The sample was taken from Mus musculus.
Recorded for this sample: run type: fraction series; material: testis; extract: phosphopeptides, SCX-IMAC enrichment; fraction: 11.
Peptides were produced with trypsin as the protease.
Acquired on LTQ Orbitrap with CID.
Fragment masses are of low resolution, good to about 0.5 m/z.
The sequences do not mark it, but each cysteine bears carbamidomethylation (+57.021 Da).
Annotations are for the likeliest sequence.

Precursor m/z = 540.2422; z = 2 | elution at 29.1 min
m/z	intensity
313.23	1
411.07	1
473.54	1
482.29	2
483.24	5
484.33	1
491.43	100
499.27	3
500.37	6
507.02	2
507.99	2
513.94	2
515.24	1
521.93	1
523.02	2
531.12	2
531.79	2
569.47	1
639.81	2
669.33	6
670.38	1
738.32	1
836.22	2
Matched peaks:
  483.24 y5
  669.33 y6 +W
  738.32 y7-H3PO4
  313.23 b3-H3PO4
  499.27 b4-H3PO4
  491.43 precursor-H3PO4++
  531.12 precursor-H2O++
  484.33 y5 M+1
  670.38 y6 M+1
Possible peptides:
- SRS(+79.97)WPGGPR | 80%
- S(+79.97)RSWPGGPR | 10%
Taxon: Mus musculus